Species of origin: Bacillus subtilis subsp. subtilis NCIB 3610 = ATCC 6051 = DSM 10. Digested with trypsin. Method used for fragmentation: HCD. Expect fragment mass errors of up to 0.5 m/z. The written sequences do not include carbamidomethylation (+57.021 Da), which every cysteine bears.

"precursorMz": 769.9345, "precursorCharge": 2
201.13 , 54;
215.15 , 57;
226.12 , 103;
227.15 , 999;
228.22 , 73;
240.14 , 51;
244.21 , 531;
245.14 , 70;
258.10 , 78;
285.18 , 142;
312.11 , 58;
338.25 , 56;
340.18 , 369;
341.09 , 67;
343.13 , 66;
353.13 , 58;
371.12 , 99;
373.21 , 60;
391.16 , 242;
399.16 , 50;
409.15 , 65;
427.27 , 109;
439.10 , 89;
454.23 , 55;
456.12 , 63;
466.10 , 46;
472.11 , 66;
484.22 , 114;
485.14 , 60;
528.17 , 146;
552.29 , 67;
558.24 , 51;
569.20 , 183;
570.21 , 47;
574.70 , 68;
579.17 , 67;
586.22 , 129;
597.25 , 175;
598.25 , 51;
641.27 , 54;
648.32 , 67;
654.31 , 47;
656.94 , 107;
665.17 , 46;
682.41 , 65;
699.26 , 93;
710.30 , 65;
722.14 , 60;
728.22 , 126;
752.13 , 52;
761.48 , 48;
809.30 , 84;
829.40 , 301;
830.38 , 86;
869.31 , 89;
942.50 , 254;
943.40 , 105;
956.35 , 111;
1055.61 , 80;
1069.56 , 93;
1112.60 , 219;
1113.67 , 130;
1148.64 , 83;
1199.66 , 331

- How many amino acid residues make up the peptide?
  14 residues long.

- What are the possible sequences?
  PELSGLITSLHFPK, 0.99

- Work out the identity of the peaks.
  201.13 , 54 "n/a";
215.15 , 57 "n/a";
226.12 , 103 "y2-H2O";
227.15 , 999 "b2";
228.22 , 73 "n/a";
240.14 , 51 "n/a";
244.21 , 531 "y2";
245.14 , 70 "n/a";
258.10 , 78 "n/a";
285.18 , 142 "n/a";
312.11 , 58 "a3";
338.25 , 56 "n/a";
340.18 , 369 "b3";
341.09 , 67 "n/a";
343.13 , 66 "n/a";
353.13 , 58 "n/a";
371.12 , 99 "n/a";
373.21 , 60 "y3-H2O";
391.16 , 242 "y3";
399.16 , 50 "a4";
409.15 , 65 "b4-H2O";
427.27 , 109 "b4";
439.10 , 89 "n/a";
454.23 , 55 "n/a";
456.12 , 63 "a5";
466.10 , 46 "b5-H2O";
472.11 , 66 "n/a";
484.22 , 114 "b5";
485.14 , 60 "n/a";
528.17 , 146 "y4";
552.29 , 67 "n/a";
558.24 , 51 "n/a";
569.20 , 183 "a6";
570.21 , 47 "n/a";
574.70 , 68 "n/a";
579.17 , 67 "n/a";
586.22 , 129 "n/a";
597.25 , 175 "b6";
598.25 , 51 "b6 isotope";
641.27 , 54 "y5";
648.32 , 67 "n/a";
654.31 , 47 "n/a";
656.94 , 107 "y12++";
665.17 , 46 "n/a";
682.41 , 65 "a7";
699.26 , 93 "n/a";
710.30 , 65 "n/a";
722.14 , 60 "n/a";
728.22 , 126 "n/a";
752.13 , 52 "n/a";
761.48 , 48 "n/a";
809.30 , 84 "n/a";
829.40 , 301 "y7";
830.38 , 86 "y7 isotope";
869.31 , 89 "n/a";
942.50 , 254 "y8";
943.40 , 105 "y8 isotope";
956.35 , 111 "n/a";
1055.61 , 80 "y9";
1069.56 , 93 "n/a";
1112.60 , 219 "y10";
1113.67 , 130 "y10 isotope";
1148.64 , 83 "b11";
1199.66 , 331 "y11"

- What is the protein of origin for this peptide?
  Glycine--tRNA ligase beta subunit (glyS, P54381), residues 132 to 145.

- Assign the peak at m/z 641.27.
  It is y5 at m/z 641.27: the last 5 residues (LHFPK), charge 1+.

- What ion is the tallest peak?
  m/z 227.15 corresponds to b2, i.e. the first 2 residues (PE), charge 1+.